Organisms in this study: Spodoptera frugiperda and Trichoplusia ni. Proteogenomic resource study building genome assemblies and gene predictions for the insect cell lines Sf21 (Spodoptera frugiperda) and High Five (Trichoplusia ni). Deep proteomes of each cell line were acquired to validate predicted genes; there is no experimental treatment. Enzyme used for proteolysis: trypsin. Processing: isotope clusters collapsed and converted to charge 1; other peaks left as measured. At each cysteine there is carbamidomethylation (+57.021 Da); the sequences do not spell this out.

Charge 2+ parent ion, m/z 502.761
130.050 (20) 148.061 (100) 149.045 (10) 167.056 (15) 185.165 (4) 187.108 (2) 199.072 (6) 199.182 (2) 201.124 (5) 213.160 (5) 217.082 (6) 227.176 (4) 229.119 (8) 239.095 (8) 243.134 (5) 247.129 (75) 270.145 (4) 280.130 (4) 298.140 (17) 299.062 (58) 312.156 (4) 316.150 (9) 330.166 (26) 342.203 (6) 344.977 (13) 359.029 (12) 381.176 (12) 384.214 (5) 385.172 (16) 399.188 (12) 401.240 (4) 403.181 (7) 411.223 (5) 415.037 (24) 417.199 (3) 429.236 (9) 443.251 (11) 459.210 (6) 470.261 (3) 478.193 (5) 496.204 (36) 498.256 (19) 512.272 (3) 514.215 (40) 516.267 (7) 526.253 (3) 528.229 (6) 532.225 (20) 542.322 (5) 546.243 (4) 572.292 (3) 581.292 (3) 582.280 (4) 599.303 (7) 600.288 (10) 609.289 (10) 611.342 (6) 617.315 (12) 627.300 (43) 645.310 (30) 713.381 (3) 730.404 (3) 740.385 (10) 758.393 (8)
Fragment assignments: y1 (148.061), y2 (247.129), b2 (217.082), b3 (316.150), b4 (417.199), b5 (532.225), b6 (645.310), b7 (758.393), y1-18 (130.050), y2-18 (229.119), y3-18 (342.203), b2-18 (199.072), b3-18 (298.140), b4-18 (399.188), b5-18 (514.215), b6-18 (627.300), b7-18 (740.385), a6 (617.315), a7 (730.404), internal IV-28 (185.165), internal SV (187.108), internal LI-28 (199.182), internal VT (201.124), internal IV (213.160), internal LI (227.176), internal TDL-18 (312.156), internal TDL (330.166), internal SVTD (403.181), internal VTDL (429.236), internal TDLI (443.251)
Matches:
1. ESVTDLIVE: 0.99
Modifications: none; Calculated monoisotopic mass: 1003.5074 Da; Intensity explained: 60%; Cleavages seen: 7 of 8; Protein match: Dihydropteridine reductase (LOC113505357, A0A7E5WUH9); Location: 226-234; Taxon: Trichoplusia ni; Precursor neutral mass: 1003.507 Da; Residues whose order the peaks leave open: E1-S2